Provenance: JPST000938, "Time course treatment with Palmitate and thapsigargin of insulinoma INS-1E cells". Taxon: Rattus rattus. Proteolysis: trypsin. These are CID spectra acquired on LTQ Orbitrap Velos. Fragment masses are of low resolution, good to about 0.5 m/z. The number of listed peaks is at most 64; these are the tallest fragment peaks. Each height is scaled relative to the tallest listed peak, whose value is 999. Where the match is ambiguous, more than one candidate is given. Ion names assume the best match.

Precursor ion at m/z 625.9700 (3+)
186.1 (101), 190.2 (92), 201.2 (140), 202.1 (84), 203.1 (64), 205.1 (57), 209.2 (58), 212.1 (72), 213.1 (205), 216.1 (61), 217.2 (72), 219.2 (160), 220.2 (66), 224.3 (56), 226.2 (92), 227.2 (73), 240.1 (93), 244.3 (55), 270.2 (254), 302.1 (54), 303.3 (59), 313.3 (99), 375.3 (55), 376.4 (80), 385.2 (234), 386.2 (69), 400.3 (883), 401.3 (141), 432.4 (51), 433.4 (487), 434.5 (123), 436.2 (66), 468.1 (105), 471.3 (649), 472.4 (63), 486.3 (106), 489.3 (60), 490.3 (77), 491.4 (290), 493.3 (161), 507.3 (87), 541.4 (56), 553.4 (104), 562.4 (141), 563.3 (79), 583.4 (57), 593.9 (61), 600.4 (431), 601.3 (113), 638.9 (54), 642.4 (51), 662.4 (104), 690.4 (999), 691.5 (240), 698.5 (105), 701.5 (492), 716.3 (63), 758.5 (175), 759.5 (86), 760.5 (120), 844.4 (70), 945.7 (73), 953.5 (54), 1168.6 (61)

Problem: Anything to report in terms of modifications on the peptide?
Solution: Yes, record an iTRAQ 8-plex tag on the N-terminus.

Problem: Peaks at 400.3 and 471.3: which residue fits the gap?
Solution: Here the gap is 71.0, a match for alanine (A) with its residue mass of 71.0.

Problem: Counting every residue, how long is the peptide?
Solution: Residue count: 14.

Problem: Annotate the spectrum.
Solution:
303.3 y2
400.3 y3
471.3 y4
600.4 y5
701.5 y6
593.9 y11++
433.4 b1
562.4 b2
690.4 b3
844.4 b5
638.9 b9++
583.4 y5-NH3
1168.6 y11-H2O
662.4 a3
401.3 y3 isotope
434.5 b1 isotope
472.4 y4 isotope
601.3 y5 isotope
691.5 b3 isotope

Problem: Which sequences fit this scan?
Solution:
  [iTRAQ8plex]-QEQPGDDTTEAPQR	very strong, 99%

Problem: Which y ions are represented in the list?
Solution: y2, y3, y4, y5, y6 and y11.

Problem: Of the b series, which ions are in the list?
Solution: b1, b2, b3, b5 and b9.

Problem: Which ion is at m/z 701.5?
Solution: Ion y6 is the peak at m/z 701.5: the last 6 residues (TEAPQR), charge 1+.